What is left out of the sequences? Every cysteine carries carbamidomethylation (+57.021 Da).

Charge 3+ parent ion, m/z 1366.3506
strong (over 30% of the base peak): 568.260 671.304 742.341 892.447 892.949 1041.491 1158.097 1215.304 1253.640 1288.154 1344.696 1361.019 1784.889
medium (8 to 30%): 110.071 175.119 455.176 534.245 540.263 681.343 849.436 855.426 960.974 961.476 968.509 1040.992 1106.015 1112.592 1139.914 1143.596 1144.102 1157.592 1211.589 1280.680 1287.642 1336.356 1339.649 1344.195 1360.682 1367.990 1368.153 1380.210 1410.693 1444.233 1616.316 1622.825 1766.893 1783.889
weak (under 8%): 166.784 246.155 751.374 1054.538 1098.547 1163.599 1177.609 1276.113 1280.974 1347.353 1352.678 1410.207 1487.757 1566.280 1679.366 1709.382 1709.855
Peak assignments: 892.95 y15^2+ M+1; 892.45 y15^2+; 742.34 y6; 1158.10 b21^2+ M+1; 568.26 b5; 1784.89 y15 M+1; 671.30 y5; 1041.49 y17^2+ M+1; 1344.70 b24^2+ M+1; 1783.89 y15; 455.18 b4; 1410.69 y12; 1157.59 b21^2+; 961.48 y16^2+ M+1; 534.25 y4; 1339.65 y11; 681.34 b6; 968.51 y8; 540.26 a5; 1360.68 y23^2+; 110.07 immonium H; 175.12 y1; 1040.99 y17^2+; 1211.59 y10; 960.97 y16^2+; 849.44 b8-H2O; 1280.68 b12; 1344.20 b24^2+; 855.43 y7; 1287.64 b23^2+; 246.16 y2
Rank 1: (-17.03)-QIDDILSVASVRPAVLQVECHPYLAQNELIAHCQAR - 90%
Share of listed intensity explained: 65%; Neutral mass: 4096.030 Da

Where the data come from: Organism: Homo sapiens. Conditions of this sample: clinical group: histologically normal; time: adult; material: kidney; extract: SDS-PAGE gel protein fractionation; method: gel fractionation, LTQ Orbitrap Velos; fraction: 19. Protein digestion was performed with trypsin. Fragmentation | HCD.